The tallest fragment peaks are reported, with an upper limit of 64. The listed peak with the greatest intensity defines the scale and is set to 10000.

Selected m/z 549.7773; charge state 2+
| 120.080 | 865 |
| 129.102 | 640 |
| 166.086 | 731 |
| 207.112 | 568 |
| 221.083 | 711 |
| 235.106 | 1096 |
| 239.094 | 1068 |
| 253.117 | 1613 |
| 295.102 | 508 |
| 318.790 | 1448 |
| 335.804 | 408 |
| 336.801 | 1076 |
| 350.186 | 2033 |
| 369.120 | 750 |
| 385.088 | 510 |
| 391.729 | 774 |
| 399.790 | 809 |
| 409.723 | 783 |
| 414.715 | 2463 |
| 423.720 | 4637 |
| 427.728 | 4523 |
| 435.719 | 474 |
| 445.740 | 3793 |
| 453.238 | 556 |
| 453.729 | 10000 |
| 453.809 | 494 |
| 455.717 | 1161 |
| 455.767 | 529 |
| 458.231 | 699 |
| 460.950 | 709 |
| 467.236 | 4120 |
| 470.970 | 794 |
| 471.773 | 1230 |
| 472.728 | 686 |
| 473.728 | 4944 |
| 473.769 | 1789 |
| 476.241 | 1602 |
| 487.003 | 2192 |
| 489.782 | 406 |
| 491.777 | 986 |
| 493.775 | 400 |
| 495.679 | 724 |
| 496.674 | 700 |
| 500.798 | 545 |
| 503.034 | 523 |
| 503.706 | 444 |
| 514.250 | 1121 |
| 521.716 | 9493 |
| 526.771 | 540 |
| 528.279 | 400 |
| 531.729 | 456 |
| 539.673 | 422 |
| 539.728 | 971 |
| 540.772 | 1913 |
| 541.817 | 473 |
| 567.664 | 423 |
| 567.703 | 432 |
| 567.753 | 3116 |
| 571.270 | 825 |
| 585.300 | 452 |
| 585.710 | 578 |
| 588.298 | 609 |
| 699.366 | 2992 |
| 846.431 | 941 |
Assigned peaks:
mz,ion
120.08,imm(F)
166.09,y1
235.11,y2-H2O
253.12,y2
350.19,b6^2+
414.72,b7-H2O^2+
423.72,b7^2+
458.23,b8-H2O^2+
467.24,b8^2+
514.25,b4
528.28,y4
540.77,p-H2O^2+
571.27,b5
585.30,y5
699.37,b6
846.43,b7
Possible identities: {"GRYHGKFSF": "confident, 99%"}
Elemental formula: C52H71N15O12
Calculated monoisotopic mass: 1097.5407 Da
Error: -0.6 ppm
Intensity explained: 28%
Cleavages seen: 5 of 8
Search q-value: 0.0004
Organism: Homo sapiens
Observed mass: 1097.540 Da
Residues the ladder does not order: G1-H4

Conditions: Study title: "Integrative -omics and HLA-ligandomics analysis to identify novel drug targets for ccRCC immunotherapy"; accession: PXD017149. Derived from Homo sapiens. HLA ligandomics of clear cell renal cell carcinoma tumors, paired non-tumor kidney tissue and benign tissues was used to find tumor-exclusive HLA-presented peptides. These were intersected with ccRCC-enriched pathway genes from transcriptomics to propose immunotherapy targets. The sample: material: tumor tissue; clinical group: clear cell renal cell carcinoma; extract: HLA class I peptides (W6/32 immunoprecipitation). Proteolytic digestion was not part of the sample preparation. Acquisition details: instrument LTQ Orbitrap, fragmentation HCD.